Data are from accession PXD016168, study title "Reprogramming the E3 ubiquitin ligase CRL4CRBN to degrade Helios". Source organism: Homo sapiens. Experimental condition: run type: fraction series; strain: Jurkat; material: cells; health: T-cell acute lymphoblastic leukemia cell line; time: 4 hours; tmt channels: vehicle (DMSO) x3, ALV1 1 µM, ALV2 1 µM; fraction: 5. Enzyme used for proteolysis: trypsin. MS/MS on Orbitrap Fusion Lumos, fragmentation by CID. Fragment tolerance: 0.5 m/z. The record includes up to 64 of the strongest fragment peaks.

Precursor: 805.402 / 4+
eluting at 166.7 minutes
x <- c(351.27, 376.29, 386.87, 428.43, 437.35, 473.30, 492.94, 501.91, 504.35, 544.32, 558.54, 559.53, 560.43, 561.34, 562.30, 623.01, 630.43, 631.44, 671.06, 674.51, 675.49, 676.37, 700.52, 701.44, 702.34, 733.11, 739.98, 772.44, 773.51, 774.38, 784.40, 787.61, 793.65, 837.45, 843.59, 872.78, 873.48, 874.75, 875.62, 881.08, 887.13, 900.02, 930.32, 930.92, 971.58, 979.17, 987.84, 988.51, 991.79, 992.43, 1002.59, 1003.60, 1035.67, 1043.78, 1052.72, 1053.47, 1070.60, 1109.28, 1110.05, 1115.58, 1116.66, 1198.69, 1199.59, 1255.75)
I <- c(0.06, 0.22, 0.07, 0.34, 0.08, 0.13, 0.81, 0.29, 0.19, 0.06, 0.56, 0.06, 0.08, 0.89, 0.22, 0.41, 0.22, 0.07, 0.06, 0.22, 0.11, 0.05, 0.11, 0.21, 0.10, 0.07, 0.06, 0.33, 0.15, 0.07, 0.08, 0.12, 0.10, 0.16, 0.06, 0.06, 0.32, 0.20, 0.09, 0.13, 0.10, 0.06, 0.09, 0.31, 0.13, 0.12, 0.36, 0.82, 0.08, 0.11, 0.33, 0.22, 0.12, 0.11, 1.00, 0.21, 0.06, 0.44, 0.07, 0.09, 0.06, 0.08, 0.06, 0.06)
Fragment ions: y1 376.29; y2 504.35; y3 561.34; y4 674.51; y5 787.61; y11²⁺ 700.52; y15²⁺ 930.92; y16²⁺ 987.84; y17²⁺ 1052.72; y18²⁺ 1109.28; b4 630.43; b5 701.44; b5²⁺ 351.27; b6 772.44; b8 1002.59; b8²⁺ 501.91; b9 1115.58; b9²⁺ 558.54; b10²⁺ 623.01; b16²⁺ 992.43; b17²⁺ 1035.67; y3-NH3 544.32; y16-H2O²⁺ 979.17; y3 13C 562.30; b4 13C 631.44; y4 13C 675.49; b5 13C 702.34; b6 13C 773.51; b8 13C 1003.60; b9 13C 1116.66
Call: (+229.16)-VTSIAATELEDDDDDYSSSTSLLGQK(+229.16) [0.99]
PTMs: a TMT 6/10/11-plex tag on the N-terminus and a TMT 6/10/11-plex tag on K26
Cleavages seen: 15 of 25
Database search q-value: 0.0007
Protein's organism: Homo sapiens
Precursor neutral mass: 3217.579 Da